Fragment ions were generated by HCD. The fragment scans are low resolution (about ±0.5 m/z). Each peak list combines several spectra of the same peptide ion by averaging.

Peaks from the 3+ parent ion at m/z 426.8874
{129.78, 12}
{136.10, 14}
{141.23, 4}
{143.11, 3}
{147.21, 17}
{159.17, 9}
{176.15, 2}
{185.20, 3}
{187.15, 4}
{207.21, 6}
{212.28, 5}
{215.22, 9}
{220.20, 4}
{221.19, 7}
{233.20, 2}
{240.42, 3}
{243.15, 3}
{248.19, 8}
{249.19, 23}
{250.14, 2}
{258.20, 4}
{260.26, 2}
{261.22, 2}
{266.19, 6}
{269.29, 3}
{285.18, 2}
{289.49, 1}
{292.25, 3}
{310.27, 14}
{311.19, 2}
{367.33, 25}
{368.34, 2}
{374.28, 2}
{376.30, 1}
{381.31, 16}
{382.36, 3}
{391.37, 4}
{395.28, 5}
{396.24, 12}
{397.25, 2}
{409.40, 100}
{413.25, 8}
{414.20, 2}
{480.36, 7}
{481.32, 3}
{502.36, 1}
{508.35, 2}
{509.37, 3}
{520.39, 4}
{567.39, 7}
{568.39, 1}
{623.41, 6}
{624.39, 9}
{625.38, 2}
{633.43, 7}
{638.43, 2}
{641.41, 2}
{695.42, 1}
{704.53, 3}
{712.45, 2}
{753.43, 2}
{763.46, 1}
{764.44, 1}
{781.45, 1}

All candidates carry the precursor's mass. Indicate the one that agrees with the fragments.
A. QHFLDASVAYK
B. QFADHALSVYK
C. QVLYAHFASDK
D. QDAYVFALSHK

Choice A, QHFLDASVAYK.

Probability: 0.99
Peaks accounted for:
immonium Y: 136.10
y1: 147.21
b3²⁺: 207.21
b2-H2O: 248.19
b2-NH3: 249.19
b2: 266.19
y2-H2O: 292.25
y2: 310.27
y3: 381.31
y3+i: 382.36
b3-H2O: 395.28
b3-NH3: 396.24
b3-NH3+i: 397.25
b3: 413.25
b3+i: 414.20
y4: 480.36
b4-H2O: 508.35
b4-NH3: 509.37
b5-H2O: 623.41
b5-NH3: 624.39
b5-NH3+i: 625.38
y6: 638.43
b5: 641.41
b6: 712.45
y7: 753.43